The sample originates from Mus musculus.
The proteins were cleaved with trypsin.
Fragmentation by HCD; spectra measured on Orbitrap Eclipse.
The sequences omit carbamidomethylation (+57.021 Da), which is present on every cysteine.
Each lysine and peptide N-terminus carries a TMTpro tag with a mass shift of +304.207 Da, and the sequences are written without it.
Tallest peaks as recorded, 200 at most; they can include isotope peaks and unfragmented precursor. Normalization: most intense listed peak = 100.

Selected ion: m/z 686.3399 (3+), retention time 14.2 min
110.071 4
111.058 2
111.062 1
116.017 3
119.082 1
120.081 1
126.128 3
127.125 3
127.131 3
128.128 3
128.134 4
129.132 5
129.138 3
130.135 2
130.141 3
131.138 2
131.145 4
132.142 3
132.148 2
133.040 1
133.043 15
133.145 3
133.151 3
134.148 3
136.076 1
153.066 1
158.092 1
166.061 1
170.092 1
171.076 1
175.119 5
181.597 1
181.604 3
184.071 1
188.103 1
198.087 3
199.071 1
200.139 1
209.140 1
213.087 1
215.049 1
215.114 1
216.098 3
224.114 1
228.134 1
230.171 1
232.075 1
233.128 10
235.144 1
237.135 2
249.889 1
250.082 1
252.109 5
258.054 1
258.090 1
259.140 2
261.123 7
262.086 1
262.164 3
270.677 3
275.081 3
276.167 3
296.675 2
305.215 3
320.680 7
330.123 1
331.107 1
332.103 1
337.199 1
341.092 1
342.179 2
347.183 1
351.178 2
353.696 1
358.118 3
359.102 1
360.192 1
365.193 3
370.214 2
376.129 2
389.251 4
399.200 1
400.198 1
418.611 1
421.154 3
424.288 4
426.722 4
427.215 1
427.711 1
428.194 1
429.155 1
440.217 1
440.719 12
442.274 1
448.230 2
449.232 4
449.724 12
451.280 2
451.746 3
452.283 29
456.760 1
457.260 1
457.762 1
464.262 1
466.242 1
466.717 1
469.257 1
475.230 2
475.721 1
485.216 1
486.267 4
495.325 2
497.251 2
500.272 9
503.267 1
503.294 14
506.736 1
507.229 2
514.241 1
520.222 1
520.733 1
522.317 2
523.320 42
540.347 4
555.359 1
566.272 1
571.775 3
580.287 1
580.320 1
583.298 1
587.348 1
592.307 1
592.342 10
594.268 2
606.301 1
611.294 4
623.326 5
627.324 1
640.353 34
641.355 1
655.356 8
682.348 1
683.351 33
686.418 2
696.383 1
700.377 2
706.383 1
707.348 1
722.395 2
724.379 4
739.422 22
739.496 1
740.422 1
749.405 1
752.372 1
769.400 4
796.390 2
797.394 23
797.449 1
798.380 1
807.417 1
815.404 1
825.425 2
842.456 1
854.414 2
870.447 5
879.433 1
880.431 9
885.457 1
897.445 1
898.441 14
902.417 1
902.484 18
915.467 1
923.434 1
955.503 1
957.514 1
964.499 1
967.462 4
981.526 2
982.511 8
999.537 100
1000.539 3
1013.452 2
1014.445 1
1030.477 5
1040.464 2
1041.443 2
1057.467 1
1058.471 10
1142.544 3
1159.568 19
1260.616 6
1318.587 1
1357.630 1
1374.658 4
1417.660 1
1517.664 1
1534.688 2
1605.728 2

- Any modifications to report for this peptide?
  None to report.

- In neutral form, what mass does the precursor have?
  Neutral mass: 2055.998 Da; formula: (m/z − 1.00728) × 3.

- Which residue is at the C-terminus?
  Arginine [R].

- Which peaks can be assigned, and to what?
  [(175.12, "y1"), (276.17, "y2"), (389.25, "y3"), (503.29, "y4"), (640.35, "y5"), (320.68, "y5^2"), (739.42, "y6"), (370.21, "y6^2"), (902.48, "y7"), (451.75, "y7^2"), (999.54, "y8"), (500.27, "y8^2"), (1159.57, "y9"), (580.29, "y9^2"), (1260.62, "y10"), (1374.66, "y11"), (1534.69, "y12"), (1605.73, "y13"), (452.28, "b1"), (523.32, "b2"), (683.35, "b3"), (797.39, "b4"), (898.44, "b5"), (1058.47, "b6"), (1318.59, "b8"), (1417.66, "b9"), (158.09, "y1-17"), (259.14, "y2-17"), (486.27, "y4-17"), (623.33, "y5-17"), (722.40, "y6-17"), (885.46, "y7-17"), (981.53, "y8-18"), (982.51, "y8-17"), (1142.54, "y9-17"), (571.78, "y9-17^2"), (1357.63, "y11-17"), (1517.66, "y12-17"), (880.43, "b5-18"), (1040.46, "b6-18"), (1041.44, "b6-17"), (424.29, "a1"), (495.33, "a2"), (655.36, "a3"), (769.40, "a4"), (870.45, "a5"), (1030.48, "a6"), (188.10, "int. NT-28"), (198.09, "int. NT-18"), (200.14, "int. NI-28"), (209.14, "int. VH-28"), (216.10, "int. NT"), (224.11, "int. HN-28"), (228.13, "int. NI"), (232.08, "int. AC"), (233.13, "int. PY-28"), (237.14, "int. VH"), (252.11, "int. HN"), (258.09, "int. CP"), (261.12, "int. PY"), (262.09, "int. TC"), (275.08, "int. CN"), (351.18, "int. VHN"), (358.12, "int. CNT-18"), (360.19, "int. PYV"), (365.19, "int. HNI"), (376.13, "int. CNT"), (400.20, "int. YVH"), (421.15, "int. CPY"), (464.26, "int. VHNI"), (466.24, "int. HNIT"), (497.25, "int. PYVH"), (514.24, "int. YVHN"), (520.22, "int. CPYV"), (611.29, "int. PYVHN"), (724.38, "int. PYVHNI"), (110.07, "imm(H)"), (120.08, "imm(F)"), (133.04, "imm(C(cam))"), (136.08, "imm(Y)"), (305.22, "whole tag"), (126.13, "reporter ion"), (127.13, "reporter ion"), (127.13, "reporter ion"), (128.13, "reporter ion"), (128.13, "reporter ion"), (129.13, "reporter ion"), (129.14, "reporter ion"), (130.14, "reporter ion"), (130.14, "reporter ion"), (131.14, "reporter ion"), (131.15, "reporter ion"), (132.14, "reporter ion"), (132.15, "reporter ion"), (133.15, "reporter ion"), (133.15, "reporter ion"), (134.15, "reporter ion"), (641.36, "y5 13C"), (740.42, "y6 13C"), (1000.54, "y8 13C")]

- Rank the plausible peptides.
  - FACNTCPYVHNITR, 99%

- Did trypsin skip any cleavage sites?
  Zero.